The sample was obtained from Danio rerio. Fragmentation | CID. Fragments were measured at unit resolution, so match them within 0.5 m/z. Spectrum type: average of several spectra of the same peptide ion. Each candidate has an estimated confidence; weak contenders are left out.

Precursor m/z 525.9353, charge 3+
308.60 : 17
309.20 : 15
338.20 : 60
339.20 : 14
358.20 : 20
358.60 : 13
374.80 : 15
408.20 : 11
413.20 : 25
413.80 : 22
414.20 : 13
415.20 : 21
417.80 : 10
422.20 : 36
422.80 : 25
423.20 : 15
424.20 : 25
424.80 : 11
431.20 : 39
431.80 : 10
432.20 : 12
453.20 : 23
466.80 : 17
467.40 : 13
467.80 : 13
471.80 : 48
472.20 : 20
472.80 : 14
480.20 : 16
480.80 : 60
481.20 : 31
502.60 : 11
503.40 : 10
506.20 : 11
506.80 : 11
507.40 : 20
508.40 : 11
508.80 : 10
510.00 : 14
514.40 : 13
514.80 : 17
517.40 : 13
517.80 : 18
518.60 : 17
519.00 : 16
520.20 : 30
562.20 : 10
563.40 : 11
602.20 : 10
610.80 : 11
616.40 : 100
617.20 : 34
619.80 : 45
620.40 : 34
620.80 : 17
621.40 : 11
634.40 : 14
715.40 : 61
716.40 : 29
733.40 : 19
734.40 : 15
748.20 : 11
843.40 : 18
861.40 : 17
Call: IPHNATVQVYDYR
Confidence: 99%
Close rivals: none
Modifications: none
Calculated monoisotopic mass: 1574.7841 Da
Share of listed intensity explained: 43%
Bond coverage: 6 of 12
From protein: Major vault protein (mvp, Q6P3L0)
Marked peaks:
338.20	y2+
358.20	y5++ or b7-H2O++
422.20	y6++
431.20	b8++
453.20	y3+
471.80	y7++
480.80	b9++
616.40	y4+
619.80	b11++
634.40	b6+
715.40	y5+
716.40	y5+ M+1
733.40	b7+
843.40	y6+
861.40	b8+